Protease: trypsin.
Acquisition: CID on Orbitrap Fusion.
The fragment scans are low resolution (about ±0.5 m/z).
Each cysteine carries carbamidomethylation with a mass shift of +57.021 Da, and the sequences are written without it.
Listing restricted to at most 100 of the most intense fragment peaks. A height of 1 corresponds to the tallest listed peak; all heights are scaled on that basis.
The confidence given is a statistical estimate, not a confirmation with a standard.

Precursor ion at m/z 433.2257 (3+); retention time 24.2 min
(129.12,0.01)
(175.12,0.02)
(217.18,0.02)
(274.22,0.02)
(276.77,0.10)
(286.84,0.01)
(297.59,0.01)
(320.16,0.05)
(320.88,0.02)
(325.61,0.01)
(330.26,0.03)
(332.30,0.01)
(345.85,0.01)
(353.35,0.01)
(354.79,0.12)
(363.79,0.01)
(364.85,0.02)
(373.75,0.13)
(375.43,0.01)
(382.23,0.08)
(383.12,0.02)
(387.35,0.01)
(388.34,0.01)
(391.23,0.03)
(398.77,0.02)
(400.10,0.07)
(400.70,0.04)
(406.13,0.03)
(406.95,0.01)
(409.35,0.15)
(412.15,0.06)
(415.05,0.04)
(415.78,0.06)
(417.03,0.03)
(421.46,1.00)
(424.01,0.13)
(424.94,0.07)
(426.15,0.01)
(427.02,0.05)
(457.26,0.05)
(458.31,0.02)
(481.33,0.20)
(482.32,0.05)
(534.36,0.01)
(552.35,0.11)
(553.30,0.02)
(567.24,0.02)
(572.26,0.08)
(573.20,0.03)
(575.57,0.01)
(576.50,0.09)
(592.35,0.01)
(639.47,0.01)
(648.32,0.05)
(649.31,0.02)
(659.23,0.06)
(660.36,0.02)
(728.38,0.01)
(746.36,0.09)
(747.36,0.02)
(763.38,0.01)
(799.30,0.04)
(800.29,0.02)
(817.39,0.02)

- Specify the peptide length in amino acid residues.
  A total of 12 residues.

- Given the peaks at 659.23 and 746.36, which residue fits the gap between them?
  The gap comes to 87.13. The residue that fits is serine (S), residue mass 87.03.

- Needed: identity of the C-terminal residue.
  Lysine (K).

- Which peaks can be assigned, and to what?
  457.26 y3 | 572.26 y4 | 659.23 y5 | 330.26 y5(2+) | 746.36 y6 | 373.75 y6(2+) | 817.39 y7 | 409.35 y7(2+) | 382.23 b4 | 481.33 b5 | 552.35 b6 | 276.77 b6(2+) | 320.16 b7(2+) | 421.46 b9(2+) | 354.79 b8-H2O(2+) | 576.50 b11(2+) or y11-H2O(2+) | 383.12 b4 M+1 | 458.31 y3 M+1 | 482.32 b5 M+1 | 553.30 b6 M+1 | 573.20 y4 M+1 | 660.36 y5 M+1 | 747.36 y6 M+1

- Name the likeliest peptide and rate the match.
  KGPVVASSDYM(+15.99)K
Certainty: firm, 99%
Could also be: none in contention